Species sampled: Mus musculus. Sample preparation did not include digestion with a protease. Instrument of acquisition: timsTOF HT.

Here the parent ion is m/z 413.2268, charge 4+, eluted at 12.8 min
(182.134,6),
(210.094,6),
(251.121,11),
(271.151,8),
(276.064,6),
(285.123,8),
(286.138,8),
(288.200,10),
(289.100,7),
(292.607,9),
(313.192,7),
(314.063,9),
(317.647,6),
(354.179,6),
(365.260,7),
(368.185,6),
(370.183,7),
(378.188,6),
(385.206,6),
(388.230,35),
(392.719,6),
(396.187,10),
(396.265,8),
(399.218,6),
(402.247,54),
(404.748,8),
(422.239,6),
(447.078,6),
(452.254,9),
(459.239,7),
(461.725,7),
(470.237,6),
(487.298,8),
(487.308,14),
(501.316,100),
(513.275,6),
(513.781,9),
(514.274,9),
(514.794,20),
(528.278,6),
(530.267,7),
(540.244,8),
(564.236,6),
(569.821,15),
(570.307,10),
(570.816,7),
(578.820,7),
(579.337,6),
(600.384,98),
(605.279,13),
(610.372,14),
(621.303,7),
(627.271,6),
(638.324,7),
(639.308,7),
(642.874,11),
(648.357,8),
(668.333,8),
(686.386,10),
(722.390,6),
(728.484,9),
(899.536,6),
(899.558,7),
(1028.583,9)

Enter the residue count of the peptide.
It contains 14 residues.

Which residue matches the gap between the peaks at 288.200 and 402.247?
Observed difference: 114.047. Matching residue: asparagine (N). Residue mass: 114.043.

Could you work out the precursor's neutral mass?
1648.878 Da; that is (m/z − 1.00728) times 4.

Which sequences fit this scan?
FMSKQEGNKVVNRL [firm, 99%]

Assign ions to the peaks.
y2 +RL at 288.200; y3 +N at 402.247; y4 +V at 501.316; y5 +V at 600.384; y6 +K at 728.484; y8 +GN at 899.536; y9 +E at 1028.583; y9(2+) at 514.794; y10(2+) +Q at 578.820; y11(2+) +K at 642.874; y12(2+) +S at 686.386; y10-18(2+) at 569.821; y10-17(2+) at 570.307; b5-17 at 605.279; a2 at 251.121; internal NR at 271.151

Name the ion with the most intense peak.
The ion y4 gives the peak at m/z 501.316; it corresponds to the last 4 residues (VNRL), charge 1+.

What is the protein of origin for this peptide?
Osteocalcin (Bglap, P86546), residues 34 to 47 (other genes whose proteins hold it: 2).